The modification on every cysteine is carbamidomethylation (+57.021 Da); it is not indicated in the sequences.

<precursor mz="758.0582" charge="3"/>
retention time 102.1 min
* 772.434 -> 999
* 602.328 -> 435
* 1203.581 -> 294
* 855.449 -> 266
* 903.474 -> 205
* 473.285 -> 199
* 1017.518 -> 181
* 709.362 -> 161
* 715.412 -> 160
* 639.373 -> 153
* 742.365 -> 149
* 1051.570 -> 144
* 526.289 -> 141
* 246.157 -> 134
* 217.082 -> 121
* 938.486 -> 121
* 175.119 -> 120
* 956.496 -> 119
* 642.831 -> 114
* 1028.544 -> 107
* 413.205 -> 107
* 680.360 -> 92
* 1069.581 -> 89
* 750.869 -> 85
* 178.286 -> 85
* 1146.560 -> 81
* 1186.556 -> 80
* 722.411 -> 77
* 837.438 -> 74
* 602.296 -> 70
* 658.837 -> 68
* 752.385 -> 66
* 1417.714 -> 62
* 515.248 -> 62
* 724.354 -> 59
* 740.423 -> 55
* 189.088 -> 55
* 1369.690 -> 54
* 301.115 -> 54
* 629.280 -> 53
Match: N(+0.98)TPVSELITLGENMGLENLAR, high, 99%
Backbone bonds with an ion: 16 of 20
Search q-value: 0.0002
Protein's organism: Escherichia coli
Marked peaks:
* 772.434 -> 999 (y7)
* 602.328 -> 435 (y5)
* 1203.581 -> 294 (y11)
* 855.449 -> 266 (b8)
* 903.474 -> 205 (y8)
* 473.285 -> 199 (y4)
* 1017.518 -> 181 (y9)
* 709.362 -> 161 (y13 2+)
* 715.412 -> 160 (y6)
* 639.373 -> 153 (internal-PVSELI)
* 742.365 -> 149 (b7)
* 1051.570 -> 144 (b10-H2O)
* 526.289 -> 141 (internal-PVSEL)
* 246.157 -> 134 (y2)
* 217.082 -> 121 (b2)
* 938.486 -> 121 (b9-H2O)
* 175.119 -> 120 (y1)
* 956.496 -> 119 (b9)
* 642.831 -> 114 (unassigned)
* 1028.544 -> 107 (y19 2+)
* 413.205 -> 107 (b4)
* 680.360 -> 92 (unassigned)
* 1069.581 -> 89 (b10)
* 750.869 -> 85 (unassigned)
* 178.286 -> 85 (unassigned)
* 1146.560 -> 81 (y10)
* 1186.556 -> 80 (y11-NH3)
* 722.411 -> 77 (unassigned)
* 837.438 -> 74 (b8-H2O)
* 602.296 -> 70 (y11 2+)
* 658.837 -> 68 (y12 2+)
* 752.385 -> 66 (p-NH3 3+)
* 1417.714 -> 62 (y13)
* 515.248 -> 62 (unassigned)
* 724.354 -> 59 (b7-H2O)
* 740.423 -> 55 (unassigned)
* 189.088 -> 55 (a2)
* 1369.690 -> 54 (b13)
* 301.115 -> 54 (internal-GEN)
* 629.280 -> 53 (b6)

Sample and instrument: The sample originates from Escherichia coli. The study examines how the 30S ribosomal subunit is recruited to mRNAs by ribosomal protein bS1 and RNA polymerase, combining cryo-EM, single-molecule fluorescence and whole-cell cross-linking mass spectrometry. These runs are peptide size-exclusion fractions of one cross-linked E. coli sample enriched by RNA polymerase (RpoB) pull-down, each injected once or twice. Sample conditions: fraction: peptide SEC fraction 8. Enzyme used for proteolysis: trypsin. Instrument and fragmentation method: Orbitrap Fusion Lumos, HCD.